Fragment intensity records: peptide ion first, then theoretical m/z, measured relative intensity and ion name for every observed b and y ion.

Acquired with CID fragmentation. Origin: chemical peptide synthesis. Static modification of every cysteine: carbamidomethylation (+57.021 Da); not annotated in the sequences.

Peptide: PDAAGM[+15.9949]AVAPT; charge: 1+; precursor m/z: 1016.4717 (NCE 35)
- 559.218		2 b6
- 630.255		11 b7
- 662.318		1 y7
- 729.324		34 b8
- 800.361		100 b9
- 804.392		3 y9
- 897.413		11 b10
- 919.419		2 y10

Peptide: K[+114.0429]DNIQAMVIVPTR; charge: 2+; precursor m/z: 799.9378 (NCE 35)
- 276.167		2 y2
- 358.172		6 b2
- 373.219		100 y3
- 392.701		2 b6^2+
- 408.244		2 y7^2+
- 472.215		72 b3
- 507.755		2 b8^2+
- 585.299		60 b4
- 613.832		11 b10^2+
- 621.355		2 y11^2+
- 662.358		1 b11^2+
- 678.869		2 y12^2+
- 684.440		31 y6
- 713.358		13 b5
- 784.395		12 b6
- 815.481		22 y7
- 886.518		27 y8
- 915.435		19 b7
- 1014.504		68 b8
- 1127.661		60 y10
- 1226.656		98 b10
- 1241.703		15 y11
- 1323.709		1 b11
- 1356.730		2 y12
- 1424.757		2 b12

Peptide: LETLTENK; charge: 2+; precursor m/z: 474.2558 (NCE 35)
- 243.134		53 b2
- 246.127		6 y4^2+
- 261.156		7 y2
- 344.182		16 b3
- 353.193		2 y6^2+
- 390.198		8 y3
- 417.714		89 y7^2+
- 457.266		31 b4
- 491.246		19 y4
- 558.313		3 b5
- 604.330		14 y5
- 687.356		9 b6
- 705.378		100 y6
- 801.399		1 b7
- 834.420		7 y7

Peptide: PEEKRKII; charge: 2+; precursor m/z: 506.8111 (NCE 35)
- 227.103		23 b2
- 242.624		2 b4^2+
- 245.186		7 y2
- 329.242		5 y5^2+
- 356.145		17 b3
- 373.281		3 y3
- 384.722		49 b6^2+
- 393.763		27 y6^2+
- 441.264		100 b7^2+
- 458.285		17 y7^2+
- 484.240		16 b4
- 529.382		14 y4
- 640.341		5 b5
- 657.477		26 y5
- 768.436		14 b6
- 786.520		49 y6
- 915.562		7 y7

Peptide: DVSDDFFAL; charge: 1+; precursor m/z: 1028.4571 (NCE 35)
- 417.162		1 b4
- 532.189		2 b5
- 612.303		3 y5
- 679.257		16 b6
- 727.330		3 y6
- 814.362		7 y7
- 826.325		58 b7
- 897.362		100 b8

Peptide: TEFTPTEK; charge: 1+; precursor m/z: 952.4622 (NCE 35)
- 276.155		1 y2
- 377.203		4 y3
- 378.166		2 b3
- 474.256		100 y4
- 479.214		4 b4
- 575.304		16 y5
- 576.266		4 b5
- 677.314		2 b6
- 722.372		44 y6
- 806.357		9 b7
- 851.415		2 y7

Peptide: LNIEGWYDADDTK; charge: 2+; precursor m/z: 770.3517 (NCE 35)
- 228.134		9 b2
- 248.160		5 y2
- 341.218		10 b3
- 363.187		5 y3
- 414.175		2 y7^2+
- 470.261		18 b4
- 478.214		10 y4
- 527.282		5 b5
- 549.251		14 y5
- 600.246		2 y10^2+
- 656.788		37 y11^2+
- 664.278		31 y6
- 713.362		27 b6
- 713.810		8 y12^2+
- 827.342		64 y7
- 876.425		7 b7
- 991.452		10 b8
- 1013.421		24 y8
- 1062.489		5 b9
- 1070.443		100 y9
- 1177.516		5 b10
- 1199.485		62 y10
- 1292.543		12 b11
- 1312.569		37 y11
- 1393.591		7 b12

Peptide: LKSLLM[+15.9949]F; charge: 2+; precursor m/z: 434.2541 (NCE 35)
- 166.086		67 y1
- 242.186		39 b2
- 278.197		2 b5^2+
- 313.122		71 y2
- 329.218		10 b3
- 351.715		44 b6^2+
- 377.712		6 y6^2+
- 426.206		57 y3
- 442.302		13 b4
- 539.290		3 y4
- 555.386		52 b5
- 626.322		74 y5
- 702.422		100 b6
- 754.417		10 y6

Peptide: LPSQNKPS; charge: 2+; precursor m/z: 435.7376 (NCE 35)
- 203.103		11 y2
- 211.144		9 b2
- 298.176		4 b3
- 331.198		9 y3
- 379.196		100 y7^2+
- 383.216		6 b7^2+
- 426.235		2 b4
- 445.241		5 y4
- 540.278		1 b5
- 573.299		2 y5
- 660.331		22 y6
- 668.373		11 b6
- 757.384		8 y7

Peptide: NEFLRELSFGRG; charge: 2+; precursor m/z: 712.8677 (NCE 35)
- 244.093		6 b2
- 289.162		3 y3
- 391.161		22 b3
- 436.230		14 y4
- 461.249		6 y8^2+
- 517.791		6 y9^2+
- 523.262		31 y5
- 568.790		6 b9^2+
- 591.325		100 y10^2+
- 597.301		6 b10^2+
- 636.346		53 y6
- 655.846		14 y11^2+
- 660.346		22 b5
- 675.352		50 b11^2+
- 765.389		44 y7
- 789.389		25 b6
- 902.473		25 b7
- 989.505		28 b8
- 1136.573		17 b9
- 1193.595		11 b10